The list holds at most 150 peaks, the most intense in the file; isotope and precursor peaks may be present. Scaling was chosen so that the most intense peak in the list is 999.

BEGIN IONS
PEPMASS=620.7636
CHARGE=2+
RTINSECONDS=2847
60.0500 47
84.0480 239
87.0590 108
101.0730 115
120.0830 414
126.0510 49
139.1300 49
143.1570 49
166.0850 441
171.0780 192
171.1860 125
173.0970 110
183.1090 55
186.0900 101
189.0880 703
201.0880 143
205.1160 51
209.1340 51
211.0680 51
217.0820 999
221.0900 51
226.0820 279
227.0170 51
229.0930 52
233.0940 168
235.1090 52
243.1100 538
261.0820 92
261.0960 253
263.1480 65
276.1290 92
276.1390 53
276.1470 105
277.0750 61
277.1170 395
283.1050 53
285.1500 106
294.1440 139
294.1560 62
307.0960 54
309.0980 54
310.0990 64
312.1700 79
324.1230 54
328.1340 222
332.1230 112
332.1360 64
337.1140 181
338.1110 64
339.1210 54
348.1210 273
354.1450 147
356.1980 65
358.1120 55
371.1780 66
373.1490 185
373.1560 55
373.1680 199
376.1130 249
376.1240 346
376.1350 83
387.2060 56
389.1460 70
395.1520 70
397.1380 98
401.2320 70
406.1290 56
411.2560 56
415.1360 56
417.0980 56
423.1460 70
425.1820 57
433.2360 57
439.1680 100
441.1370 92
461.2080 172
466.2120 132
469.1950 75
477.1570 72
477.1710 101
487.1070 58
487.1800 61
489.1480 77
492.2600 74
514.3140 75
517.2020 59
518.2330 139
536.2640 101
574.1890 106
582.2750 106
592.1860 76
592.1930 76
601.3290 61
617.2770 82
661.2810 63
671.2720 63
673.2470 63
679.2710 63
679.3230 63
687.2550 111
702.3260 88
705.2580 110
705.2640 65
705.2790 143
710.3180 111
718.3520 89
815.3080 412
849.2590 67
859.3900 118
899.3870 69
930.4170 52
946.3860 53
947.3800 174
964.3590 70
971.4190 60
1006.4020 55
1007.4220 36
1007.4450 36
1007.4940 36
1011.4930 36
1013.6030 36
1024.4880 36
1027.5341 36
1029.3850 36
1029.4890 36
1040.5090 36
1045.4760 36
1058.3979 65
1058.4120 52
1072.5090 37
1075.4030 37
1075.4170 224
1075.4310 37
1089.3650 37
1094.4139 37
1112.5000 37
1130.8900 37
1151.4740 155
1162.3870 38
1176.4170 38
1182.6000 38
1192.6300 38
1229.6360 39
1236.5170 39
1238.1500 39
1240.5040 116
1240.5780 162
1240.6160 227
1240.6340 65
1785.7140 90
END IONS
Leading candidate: SEMEDLQNQF, probability 99%
Monoisotopic mass: 1239.5078 Da; Share of listed intensity explained: 30%; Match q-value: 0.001; Protein match: Pericentrin (PCNT, O95613); Protein's organism: Homo sapiens
What each peak is:
m/z 120.0830: imm(F)
m/z 166.0850: y1
m/z 189.0880: a2
m/z 217.0820: b2
m/z 277.1170: y2-NH3
m/z 294.1440: y2
m/z 348.1210: b3
m/z 477.1710: b4
m/z 518.2330: y4-H2O
m/z 574.1890: b5-H2O
m/z 592.1930: b5
m/z 687.2550: b6-H2O
m/z 705.2790: b6
m/z 815.3080: b7-H2O
m/z 947.3800: b8
m/z 1007.4220: y8-NH3
m/z 1058.3979: b9-NH3
m/z 1075.4170: b9

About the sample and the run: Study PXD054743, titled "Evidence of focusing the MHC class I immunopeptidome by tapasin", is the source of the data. Biological source: Homo sapiens. Experimental condition: strain: LCL 721.220; material: B-lymphoblast cell line; genotype: HLA-B*44:05 with tapasin; extract: MHC class I immunoaffinity purified peptides, acid eluted; fraction: 6. No protease was added before measurement. Mass spectrometer used: TripleTOF 5600.